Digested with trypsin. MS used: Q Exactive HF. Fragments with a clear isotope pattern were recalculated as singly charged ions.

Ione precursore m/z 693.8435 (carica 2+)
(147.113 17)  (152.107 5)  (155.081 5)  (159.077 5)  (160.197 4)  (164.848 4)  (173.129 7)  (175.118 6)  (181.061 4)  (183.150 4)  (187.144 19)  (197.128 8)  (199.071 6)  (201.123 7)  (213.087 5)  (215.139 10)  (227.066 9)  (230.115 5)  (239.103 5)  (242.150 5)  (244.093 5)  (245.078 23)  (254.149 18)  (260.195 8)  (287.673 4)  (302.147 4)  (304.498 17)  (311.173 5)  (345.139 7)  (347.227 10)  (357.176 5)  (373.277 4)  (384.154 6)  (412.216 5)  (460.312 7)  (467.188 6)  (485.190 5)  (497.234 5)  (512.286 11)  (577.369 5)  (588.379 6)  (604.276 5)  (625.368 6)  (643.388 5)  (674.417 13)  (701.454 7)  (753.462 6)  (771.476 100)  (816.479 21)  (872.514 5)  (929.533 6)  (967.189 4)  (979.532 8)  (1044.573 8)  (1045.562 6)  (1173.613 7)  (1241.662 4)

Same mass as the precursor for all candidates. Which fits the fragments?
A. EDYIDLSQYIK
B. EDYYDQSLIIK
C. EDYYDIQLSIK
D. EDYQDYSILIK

C: EDYYDIQLSIK.

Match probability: 0.99
Annotation:
y1	147.113
y2	260.195
y3	347.227
y4	460.312
y5	588.379
y6	701.454
y7	816.479
y8	979.532
b2	245.078
b2-H2O	227.066
int(DIQ)	357.176